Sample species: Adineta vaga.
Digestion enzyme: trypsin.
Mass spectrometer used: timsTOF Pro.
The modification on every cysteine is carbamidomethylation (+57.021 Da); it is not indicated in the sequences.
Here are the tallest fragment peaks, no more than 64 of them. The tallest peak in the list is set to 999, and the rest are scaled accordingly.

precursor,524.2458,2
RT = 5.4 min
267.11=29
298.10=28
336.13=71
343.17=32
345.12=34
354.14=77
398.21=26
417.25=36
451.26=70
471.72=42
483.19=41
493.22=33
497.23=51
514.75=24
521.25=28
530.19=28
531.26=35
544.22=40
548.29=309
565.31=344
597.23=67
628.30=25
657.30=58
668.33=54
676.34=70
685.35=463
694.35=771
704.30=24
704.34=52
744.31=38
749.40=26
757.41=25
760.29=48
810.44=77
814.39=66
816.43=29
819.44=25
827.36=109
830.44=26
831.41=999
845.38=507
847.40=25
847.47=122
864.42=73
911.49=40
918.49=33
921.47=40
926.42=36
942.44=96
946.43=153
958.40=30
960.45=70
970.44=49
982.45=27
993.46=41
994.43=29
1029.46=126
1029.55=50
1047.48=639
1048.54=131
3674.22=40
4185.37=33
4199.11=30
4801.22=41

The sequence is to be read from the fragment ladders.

Precursor: m/z 524.2458; charge: 2+; neutral mass: 1046.477 Da.

Reading from the C-terminal end, the y series starts at water plus a proton (19.018):
y ion 417.25: +398.23 = residues left unassigned
y ion 548.29: +131.04 = M
y ion 685.35: +137.06 = H
y ion 845.38: +160.03 = C(+57.02)
y ion 946.43: +101.05 = T
From the final y ion to the whole peptide (MH+): 101.05 = T

The steps fix TTCHM(398.23 Da), where a mass stands for residues that they leave open.

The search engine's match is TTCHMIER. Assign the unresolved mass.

- IER: calculated 398.228, observed 398.23
Total: 1046.464 Da calculated, 1046.477 Da from the precursor.

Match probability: 0.90
Fragment ions:
417.25	y3
548.29	y4
685.35	y5
845.38	y6
946.43	y7
744.31	b6
531.26	y4-NH3
827.36	y6-H2O
345.12	b3-H2O
530.19	internal TCHM